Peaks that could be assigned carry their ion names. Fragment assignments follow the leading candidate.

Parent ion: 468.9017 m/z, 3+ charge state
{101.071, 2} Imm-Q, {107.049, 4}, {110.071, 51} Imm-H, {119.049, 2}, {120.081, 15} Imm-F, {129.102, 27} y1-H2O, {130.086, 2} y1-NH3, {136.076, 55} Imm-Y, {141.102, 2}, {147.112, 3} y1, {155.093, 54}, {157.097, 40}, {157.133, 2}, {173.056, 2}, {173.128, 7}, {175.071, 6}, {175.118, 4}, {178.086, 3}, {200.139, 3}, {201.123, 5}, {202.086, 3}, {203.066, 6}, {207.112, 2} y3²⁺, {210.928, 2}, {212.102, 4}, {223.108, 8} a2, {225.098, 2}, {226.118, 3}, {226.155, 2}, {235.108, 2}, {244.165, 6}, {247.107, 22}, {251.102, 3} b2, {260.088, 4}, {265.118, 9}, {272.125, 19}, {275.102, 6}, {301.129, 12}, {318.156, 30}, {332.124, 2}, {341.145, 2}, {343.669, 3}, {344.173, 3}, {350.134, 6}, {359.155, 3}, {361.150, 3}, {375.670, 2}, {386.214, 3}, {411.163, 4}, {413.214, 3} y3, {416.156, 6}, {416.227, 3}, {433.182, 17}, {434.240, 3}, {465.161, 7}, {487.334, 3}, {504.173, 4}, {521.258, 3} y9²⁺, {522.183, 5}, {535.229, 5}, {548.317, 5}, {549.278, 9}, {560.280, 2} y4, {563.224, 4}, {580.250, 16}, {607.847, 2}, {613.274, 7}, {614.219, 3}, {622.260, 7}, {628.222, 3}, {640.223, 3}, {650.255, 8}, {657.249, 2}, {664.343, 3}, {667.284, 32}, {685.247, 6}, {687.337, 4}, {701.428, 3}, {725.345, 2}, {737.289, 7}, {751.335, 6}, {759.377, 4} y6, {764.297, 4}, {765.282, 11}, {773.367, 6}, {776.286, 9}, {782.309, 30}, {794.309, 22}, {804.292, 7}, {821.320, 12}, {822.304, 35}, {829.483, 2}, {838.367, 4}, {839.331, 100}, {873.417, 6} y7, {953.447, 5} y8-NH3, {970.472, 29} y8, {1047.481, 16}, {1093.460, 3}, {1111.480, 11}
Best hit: YSIAPNAQFHEK
Reliability: 99%
Modifications: none
Chemical formula: C64H93N17O19
Monoisotopic mass: 1403.6834 Da
Backbone bonds with an ion: 8 of 11
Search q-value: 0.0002

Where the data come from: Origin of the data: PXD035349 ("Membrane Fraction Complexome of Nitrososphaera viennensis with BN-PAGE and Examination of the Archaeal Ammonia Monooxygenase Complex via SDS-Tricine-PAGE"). The sample was sourced from Nitrososphaera viennensis EN76. Experimental condition: strain: EN76; material: membrane fraction; medium: freshwater medium with ammonium chloride and pyruvate; setting: continuous bioreactor culture; extract: n-dodecyl-beta-D-maltoside solubilised membrane proteins, gel bands. The digesting enzyme was trypsin. Run on Q Exactive HF. Processing: isotope clusters collapsed and converted to charge 1; other peaks left as measured.